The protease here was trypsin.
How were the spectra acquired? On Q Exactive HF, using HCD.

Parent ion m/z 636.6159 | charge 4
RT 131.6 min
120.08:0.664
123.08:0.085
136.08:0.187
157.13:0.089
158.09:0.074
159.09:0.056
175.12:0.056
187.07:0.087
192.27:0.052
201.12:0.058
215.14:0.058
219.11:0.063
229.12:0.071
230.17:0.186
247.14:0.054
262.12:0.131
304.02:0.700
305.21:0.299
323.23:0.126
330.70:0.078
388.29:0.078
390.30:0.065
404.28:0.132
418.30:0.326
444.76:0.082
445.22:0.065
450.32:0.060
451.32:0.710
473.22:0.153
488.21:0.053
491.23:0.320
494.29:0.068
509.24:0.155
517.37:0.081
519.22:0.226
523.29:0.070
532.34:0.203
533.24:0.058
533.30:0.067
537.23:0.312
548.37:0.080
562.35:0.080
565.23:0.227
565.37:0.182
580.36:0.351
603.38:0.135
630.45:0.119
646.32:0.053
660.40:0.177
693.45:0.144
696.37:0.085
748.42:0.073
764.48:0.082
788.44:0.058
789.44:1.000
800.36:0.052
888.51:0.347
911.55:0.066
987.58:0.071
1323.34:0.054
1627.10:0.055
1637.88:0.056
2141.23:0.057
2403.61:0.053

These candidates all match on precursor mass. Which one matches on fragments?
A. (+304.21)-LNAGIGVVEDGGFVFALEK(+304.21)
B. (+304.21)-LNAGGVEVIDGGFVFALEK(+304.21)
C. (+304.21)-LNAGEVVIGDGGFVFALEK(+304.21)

The peptide is (+304.21)-LNAGEVVIGDGGFVFALEK(+304.21) (C).

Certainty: 99%
Peaks accounted for:
mz,ion
120.08,F immonium
187.07,internal-GE
201.12,internal-EV-CO
219.11,internal-FA
229.12,internal-EV
247.14,internal-FV
262.12,internal-GGF
305.21,whole tag
390.30,a1
418.30,b1
451.32,y1
532.34,b2
562.35,y2-H2O
580.36,y2
603.38,b3
660.40,b4
693.45,y3
764.48,y4
789.44,b5
888.51,b6
911.55,y5
987.58,b7